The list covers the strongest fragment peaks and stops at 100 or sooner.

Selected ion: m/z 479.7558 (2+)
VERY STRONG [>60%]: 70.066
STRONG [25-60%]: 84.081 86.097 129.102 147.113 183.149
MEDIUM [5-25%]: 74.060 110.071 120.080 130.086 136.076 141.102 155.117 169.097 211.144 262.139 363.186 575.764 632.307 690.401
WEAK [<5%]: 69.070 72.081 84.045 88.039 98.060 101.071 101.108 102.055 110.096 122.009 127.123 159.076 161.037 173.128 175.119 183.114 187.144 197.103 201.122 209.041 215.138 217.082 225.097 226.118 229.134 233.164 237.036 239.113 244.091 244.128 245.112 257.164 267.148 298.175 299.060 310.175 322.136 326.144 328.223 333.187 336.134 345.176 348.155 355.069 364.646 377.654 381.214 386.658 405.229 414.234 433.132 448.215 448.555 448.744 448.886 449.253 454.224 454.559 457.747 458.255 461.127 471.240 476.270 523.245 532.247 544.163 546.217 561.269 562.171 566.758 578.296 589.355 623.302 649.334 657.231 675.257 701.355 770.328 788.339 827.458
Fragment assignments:
147.113: y_1
310.175: y_2
381.214: y_3
155.117: b_1
449.253: b_3
578.296: b_4
649.334: b_5
129.102: y_1-H2O
130.086: y_1-NH3
561.269: b_4-NH3
632.307: b_5-NH3
127.123: a_1
471.240: parent-NH3++
84.045: immonium E-H2O
84.081: immonium K-NH3
101.108: immonium K
102.055: immonium E
120.080: immonium F
136.076: immonium Y
Candidate: [Delta:H(2)C(2)]-KFFEAYK 70%
Precursor neutral mass: 957.497 Da

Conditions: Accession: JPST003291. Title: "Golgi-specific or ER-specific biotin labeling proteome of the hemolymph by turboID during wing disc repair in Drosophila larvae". Species sampled: Drosophila melanogaster. Enzymatic digestion was performed using trypsin. Acquisition details: instrument Q Exactive, fragmentation HCD.